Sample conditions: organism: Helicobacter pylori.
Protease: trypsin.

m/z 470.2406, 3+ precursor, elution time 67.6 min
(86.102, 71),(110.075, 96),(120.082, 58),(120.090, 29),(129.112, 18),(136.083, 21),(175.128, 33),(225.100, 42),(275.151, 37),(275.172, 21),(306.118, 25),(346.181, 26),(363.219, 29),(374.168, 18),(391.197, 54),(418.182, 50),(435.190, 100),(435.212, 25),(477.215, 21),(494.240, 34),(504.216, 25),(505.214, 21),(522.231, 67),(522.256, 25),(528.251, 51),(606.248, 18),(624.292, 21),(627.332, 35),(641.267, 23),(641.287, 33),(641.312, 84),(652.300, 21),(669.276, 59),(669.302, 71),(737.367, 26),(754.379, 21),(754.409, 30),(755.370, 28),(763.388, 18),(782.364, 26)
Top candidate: RYDSFIVHSER (confidence 99%)
Elemental formula: C62H93N19O19; Theoretical neutral mass: 1407.6895 Da; Precursor error: +7.4 ppm; Backbone bonds with an ion: 6 of 10; Observed mass: 1407.700 Da; Residues the ladder does not order: R1-D3, S9-R11
Annotation:
391.20 → y(3) +SER
528.25 → y(4) +H
627.33 → y(5) +V
435.19 → b(3) +RYD
522.23 → b(4) +S
669.30 → b(5) +F
374.17 → y(3)-17
504.22 → b(4)-18
505.21 → b(4)-17
129.11 → a(1)
494.24 → a(4)
120.08 → F immonium